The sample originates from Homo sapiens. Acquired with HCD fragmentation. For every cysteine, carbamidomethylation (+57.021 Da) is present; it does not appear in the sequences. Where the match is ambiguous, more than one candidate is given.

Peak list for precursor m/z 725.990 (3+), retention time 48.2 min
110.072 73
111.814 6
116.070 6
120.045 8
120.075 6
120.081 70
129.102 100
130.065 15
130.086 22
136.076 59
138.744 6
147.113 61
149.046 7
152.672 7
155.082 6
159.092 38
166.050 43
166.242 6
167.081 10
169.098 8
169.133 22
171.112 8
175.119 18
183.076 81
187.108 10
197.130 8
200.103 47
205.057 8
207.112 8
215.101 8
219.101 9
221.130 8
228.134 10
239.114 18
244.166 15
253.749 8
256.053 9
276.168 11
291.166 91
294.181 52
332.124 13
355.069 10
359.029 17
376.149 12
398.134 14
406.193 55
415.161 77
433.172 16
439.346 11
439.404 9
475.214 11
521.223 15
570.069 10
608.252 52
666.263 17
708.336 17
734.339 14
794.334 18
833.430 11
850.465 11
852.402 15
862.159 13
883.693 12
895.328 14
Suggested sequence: QQM[+15.9949]HTGPVLDVCWSDDGSK
Match confidence: high, 90%
PTMs: oxidation on M3
Molecular formula: C90H138N26O33S2
Share of listed intensity explained: 37%
Bond coverage: 6 of 18
Protein match: mRNA export factor RAE1 (RAE1, P78406)
Protein positions: 82-100
Species: Homo sapiens
Peaks accounted for: 110.072 (immonium H), 129.102 (y1-H2O), 130.086 (y1-NH3), 147.113 (y1), 159.092 (immonium W), 239.114 (b2-H2O), 291.166 (y3), 406.193 (y4), 521.223 (y5), 608.252 (y6), 794.334 (y7)